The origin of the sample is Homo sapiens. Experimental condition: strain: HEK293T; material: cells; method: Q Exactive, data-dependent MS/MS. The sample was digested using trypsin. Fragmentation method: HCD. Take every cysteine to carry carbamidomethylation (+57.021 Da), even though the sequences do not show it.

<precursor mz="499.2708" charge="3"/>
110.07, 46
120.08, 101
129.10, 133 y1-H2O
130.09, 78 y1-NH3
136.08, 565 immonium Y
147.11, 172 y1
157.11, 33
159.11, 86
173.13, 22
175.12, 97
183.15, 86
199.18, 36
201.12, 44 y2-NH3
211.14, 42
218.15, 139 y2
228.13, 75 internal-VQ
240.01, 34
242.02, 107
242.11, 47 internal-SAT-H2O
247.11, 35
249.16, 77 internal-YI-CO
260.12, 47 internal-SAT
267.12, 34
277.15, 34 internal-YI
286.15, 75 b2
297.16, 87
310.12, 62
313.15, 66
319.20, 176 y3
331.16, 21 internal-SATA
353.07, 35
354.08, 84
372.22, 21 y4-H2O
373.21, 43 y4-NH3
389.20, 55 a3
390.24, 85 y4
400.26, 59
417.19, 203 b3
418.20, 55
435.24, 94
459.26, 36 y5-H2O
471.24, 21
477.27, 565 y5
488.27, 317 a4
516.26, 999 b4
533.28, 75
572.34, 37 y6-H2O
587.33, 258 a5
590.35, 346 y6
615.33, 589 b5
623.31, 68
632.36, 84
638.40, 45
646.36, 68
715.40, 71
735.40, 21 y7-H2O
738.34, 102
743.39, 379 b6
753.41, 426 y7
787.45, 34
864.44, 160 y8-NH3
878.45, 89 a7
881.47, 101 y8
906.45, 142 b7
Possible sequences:
#1 REMVVQYISATAK | confident, 99%
Modified residues: none | Calculated monoisotopic mass: 1494.7864 Da | Precursor mass error: +2.8 ppm | Bonds covered: 11 of 12 | Protein match: Protein diaphanous homolog 2 (DIAPH2, O60879) | Position in protein: 136-148 | Measured neutral mass: 1494.791 Da | Order not fixed by the main ion series: R1-E2